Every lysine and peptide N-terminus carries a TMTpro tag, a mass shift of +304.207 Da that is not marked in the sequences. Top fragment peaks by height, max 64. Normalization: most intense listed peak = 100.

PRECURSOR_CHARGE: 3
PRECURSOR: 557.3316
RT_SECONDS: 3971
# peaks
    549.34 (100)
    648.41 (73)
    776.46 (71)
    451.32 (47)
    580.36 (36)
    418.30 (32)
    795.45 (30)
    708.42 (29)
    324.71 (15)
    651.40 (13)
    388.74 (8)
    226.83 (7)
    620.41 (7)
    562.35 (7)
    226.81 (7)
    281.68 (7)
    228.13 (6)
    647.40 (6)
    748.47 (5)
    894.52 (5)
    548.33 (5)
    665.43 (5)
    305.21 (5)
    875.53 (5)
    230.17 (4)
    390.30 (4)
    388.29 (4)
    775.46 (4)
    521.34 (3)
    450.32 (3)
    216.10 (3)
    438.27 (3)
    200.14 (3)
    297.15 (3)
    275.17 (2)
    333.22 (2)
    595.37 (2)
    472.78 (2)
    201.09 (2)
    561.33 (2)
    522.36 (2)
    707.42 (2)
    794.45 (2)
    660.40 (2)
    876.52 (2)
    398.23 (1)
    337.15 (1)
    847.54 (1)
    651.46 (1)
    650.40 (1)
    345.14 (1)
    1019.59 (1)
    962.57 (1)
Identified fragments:
m/z 451.32: y1 +K
m/z 580.36: y2 +E
m/z 651.40: y3 +A
m/z 708.42: y4 +G
m/z 795.45: y5 +S
m/z 398.23: y5++
m/z 894.52: y6 +V
m/z 561.33: y8++ +VQ
m/z 418.30: b1 +L
m/z 549.34: b2 +M
m/z 648.41: b3 +V
m/z 776.46: b4 +Q
m/z 875.53: b5 +V
m/z 962.57: b6 +S
m/z 1019.59: b7 +G
m/z 562.35: y2-H2O
m/z 281.68: y2-H2O++
m/z 390.30: a1
m/z 521.34: a2
m/z 620.41: a3
m/z 748.47: a4
m/z 847.54: a5
m/z 200.14: VQ-CO internal
m/z 201.09: AE internal
m/z 216.10: SGA internal
m/z 228.13: VQ internal
m/z 345.14: SGAE internal
m/z 305.21: whole tag
Matches:
1. LMVQVSGAEK [very strong, 99%]
PTMs: only the fixed ones; Formula: C61[13C]14H130N14[15N]4O21S; Explained intensity: 85%; Cleavages seen: 9 of 9; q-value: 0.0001; Taxon: Bdellovibrio bacteriovorus; Precursor neutral mass: 1668.973 Da; Residues whose order the peaks leave open: none

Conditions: The sample comes from Bdellovibrio bacteriovorus HD100. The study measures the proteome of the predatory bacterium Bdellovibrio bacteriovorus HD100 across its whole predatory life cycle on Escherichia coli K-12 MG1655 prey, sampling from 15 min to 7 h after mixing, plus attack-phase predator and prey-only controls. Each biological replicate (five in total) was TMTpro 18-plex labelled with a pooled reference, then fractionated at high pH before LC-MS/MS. Experimental condition: strain: HD100 and K-12 MG1655; material: cell pellet; genotype: wild type; medium: Ca/HEPES buffer. Peptides were generated by digestion with trypsin. The data come from Orbitrap Fusion Lumos.